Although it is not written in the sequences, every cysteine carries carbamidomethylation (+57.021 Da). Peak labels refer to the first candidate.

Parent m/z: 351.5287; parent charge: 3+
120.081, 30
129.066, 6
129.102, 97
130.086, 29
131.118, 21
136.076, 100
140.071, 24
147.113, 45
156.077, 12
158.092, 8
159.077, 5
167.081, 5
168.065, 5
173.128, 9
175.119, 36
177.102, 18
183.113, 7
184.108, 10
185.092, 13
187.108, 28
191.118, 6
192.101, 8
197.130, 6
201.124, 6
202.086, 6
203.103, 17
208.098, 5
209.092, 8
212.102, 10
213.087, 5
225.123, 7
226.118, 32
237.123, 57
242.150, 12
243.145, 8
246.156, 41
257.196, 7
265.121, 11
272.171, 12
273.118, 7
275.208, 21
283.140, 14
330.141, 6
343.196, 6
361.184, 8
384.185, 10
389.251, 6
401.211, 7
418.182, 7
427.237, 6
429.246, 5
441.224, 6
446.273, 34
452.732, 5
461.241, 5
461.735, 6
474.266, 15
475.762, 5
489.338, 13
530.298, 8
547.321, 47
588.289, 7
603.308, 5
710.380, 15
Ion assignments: y1-H2O 129.102; y1-NH3 130.086; imm. Y 136.076; y1 147.113; b2-NH3 225.123; b2 242.150; y2-H2O 257.196; internal TGN 273.118; y2 275.208; b3 343.196; y3 389.251; y4-NH3 429.246; y4 446.273; y8-H2O++ 461.241; y8-NH3++ 461.735; y5-NH3 530.298; y5 547.321; y6 710.380
Candidate sequences:
- LQTYTGNKK	confident
PTMs: none
Calculated monoisotopic mass: 1051.5662 Da
Mass error: -1.8 ppm
Share of listed intensity explained: 43%
Bonds covered: 7 of 8
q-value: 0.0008
Protein match: Protein-glutamine gamma-glutamyltransferase 4 (Tgm4, Q8BZH1)
Position in protein: 498-506
Protein's organism: Mus musculus
Peptide ends: one end was not made by the enzyme
Order not shown by the fragments: L1-Q2

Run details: Taxon: Mus musculus. The peptides result from digestion with trypsin. Spectra from Q Exactive, fragmentation method HCD.